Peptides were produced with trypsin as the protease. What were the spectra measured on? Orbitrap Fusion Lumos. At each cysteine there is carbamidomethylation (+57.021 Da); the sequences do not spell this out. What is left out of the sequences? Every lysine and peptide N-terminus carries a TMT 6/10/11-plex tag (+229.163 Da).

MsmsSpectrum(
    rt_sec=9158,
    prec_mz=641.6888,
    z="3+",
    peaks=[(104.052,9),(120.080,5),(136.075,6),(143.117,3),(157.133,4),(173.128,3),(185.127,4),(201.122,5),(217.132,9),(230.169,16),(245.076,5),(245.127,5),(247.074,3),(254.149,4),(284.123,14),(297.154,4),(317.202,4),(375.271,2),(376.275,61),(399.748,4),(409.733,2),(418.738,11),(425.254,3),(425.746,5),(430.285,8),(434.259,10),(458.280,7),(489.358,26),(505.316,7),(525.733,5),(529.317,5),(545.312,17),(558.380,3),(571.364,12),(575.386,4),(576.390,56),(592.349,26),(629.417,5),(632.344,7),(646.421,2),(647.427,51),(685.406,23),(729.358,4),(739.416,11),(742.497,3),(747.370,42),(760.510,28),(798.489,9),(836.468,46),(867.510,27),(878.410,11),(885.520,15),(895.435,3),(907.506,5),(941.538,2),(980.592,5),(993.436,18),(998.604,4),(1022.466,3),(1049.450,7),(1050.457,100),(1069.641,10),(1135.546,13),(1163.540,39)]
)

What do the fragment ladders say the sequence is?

From precursor m/z 641.6888 and charge 3+, the neutral mass comes to 1922.045 Da.

The y-ion series, read from the C-terminus, with a start of 19.018 (water plus a proton):
y1 376.275: +357.257 = K(+229.16)
y2 489.358: +113.083 = L/I
y3 576.390: +87.032 = S
y4 647.427: +71.037 = A
y5 760.510: +113.083 = L/I
Delta mass, final y ion to intact peptide (MH+): 1162.54 = an unassigned stretch

The b-ion series, read from the N-terminus, with a start of 1.007 (one proton):
b1 317.202: +316.195 = S with the terminal +229.16
b2 430.285: +113.083 = L/I
b3 545.312: +115.027 = perhaps D
b4 632.344: +87.032 = S
b5 747.370: +115.026 = D
b6 878.410: +131.040 = M
b7 993.436: +115.026 = D
b8 1050.457: +57.021 = G
b9 1163.540: +113.083 = L/I

These singly charged ions give only part of the sequence: SL<115.027>SDMDGLLASLK. Mass does not tell L from I, so L stands for either.

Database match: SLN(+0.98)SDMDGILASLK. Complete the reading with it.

N(+0.98) accounts for the 115.027 gap (calc. 115.027).
Calculated mass 1922.044 Da; observed 1922.045 Da.

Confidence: 0.99
Assigned peaks: y1 376.275, y2 489.358, y3 576.390, y4 647.427, y5 760.510, b1 317.202, b2 430.285, b3 545.312, b4 632.344, b5 747.370, b6 878.410, b7 993.436, b8 1050.457, b9 1163.540, y3-H2O 558.380, y4-H2O 629.417, y5-H2O 742.497, b5-H2O 729.358, a8 1022.466, a9 1135.546, int LA-CO 157.133, int SL-CO 173.128, int LA 185.127, int SL 201.122, int DM 247.074, Imm-M 104.052, tag ion 230.169